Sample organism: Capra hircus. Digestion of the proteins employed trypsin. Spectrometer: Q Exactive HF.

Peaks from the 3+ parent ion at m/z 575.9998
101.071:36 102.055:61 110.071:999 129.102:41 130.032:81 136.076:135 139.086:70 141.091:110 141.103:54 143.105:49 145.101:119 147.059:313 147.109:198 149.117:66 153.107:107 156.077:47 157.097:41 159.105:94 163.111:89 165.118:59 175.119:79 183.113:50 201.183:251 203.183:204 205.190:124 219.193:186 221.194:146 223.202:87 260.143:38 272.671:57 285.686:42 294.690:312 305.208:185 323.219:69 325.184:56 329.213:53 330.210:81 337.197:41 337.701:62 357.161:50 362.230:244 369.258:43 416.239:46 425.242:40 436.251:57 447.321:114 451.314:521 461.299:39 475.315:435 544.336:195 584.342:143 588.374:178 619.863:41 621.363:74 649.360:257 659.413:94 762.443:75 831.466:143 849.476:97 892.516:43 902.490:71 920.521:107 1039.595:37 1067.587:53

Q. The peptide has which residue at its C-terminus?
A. Lysine [K].

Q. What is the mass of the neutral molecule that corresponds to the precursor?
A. 1724.978 Da; that is (m/z − 1.00728) times 3.

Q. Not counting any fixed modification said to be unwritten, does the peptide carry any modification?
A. Yes, namely an iTRAQ 8-plex tag on the N-terminus, propionamide on C3 and an iTRAQ 8-plex tag on K10.

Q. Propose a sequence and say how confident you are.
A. [+304.2054]-GLC[+71.0371]LSAFAHK[+304.2054]
Estimated probability: 90%

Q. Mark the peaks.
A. 451.314 y1; 588.374 y2; 294.690 y2++; 659.413 y3; 330.210 y3++; 362.230 b1; 475.315 b2; 649.360 b3; 762.443 b4; 849.476 b5; 920.521 b6; 1067.587 b7; 831.466 b5-H2O; 902.490 b6-H2O; 447.321 a2; 621.363 a3; 892.516 a6; 110.071 imm(H); 305.208 whole tag

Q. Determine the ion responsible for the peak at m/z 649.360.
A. Assignment for m/z 649.360: b3, i.e. the first 3 residues (GLC), charge 1+.

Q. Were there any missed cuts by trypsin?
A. Zero.